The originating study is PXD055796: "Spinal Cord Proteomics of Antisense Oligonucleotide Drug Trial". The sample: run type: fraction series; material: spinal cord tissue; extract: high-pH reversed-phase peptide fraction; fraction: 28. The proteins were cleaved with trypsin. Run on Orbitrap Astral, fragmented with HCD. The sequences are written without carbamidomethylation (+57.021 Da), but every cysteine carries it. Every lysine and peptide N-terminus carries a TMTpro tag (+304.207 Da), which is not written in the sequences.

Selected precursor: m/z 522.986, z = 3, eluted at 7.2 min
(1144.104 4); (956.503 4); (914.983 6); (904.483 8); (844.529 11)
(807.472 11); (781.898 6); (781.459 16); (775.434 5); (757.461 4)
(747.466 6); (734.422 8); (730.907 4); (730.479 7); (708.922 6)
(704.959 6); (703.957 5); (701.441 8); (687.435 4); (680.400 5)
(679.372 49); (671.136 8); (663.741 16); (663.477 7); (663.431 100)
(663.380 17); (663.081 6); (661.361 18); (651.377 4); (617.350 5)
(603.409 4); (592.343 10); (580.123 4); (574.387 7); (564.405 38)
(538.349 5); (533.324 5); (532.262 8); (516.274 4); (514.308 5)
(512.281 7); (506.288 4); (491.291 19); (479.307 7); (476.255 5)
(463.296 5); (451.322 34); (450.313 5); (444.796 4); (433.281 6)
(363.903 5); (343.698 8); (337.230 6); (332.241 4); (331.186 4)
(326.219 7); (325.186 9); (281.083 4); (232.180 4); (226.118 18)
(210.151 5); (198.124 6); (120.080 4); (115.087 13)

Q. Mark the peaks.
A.
y1 451.322
y2 564.405
y3 663.477
y3(2+) 332.241
y5(2+) 444.796
b1 491.291
b2 592.343
b3 679.372
b5 904.483
y6-H2O(2+) 479.307
b3-H2O 661.361
a1 463.296
a3 651.377
PQV internal 325.186

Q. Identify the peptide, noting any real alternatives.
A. WTSPQVIK
Match confidence: very high, 99%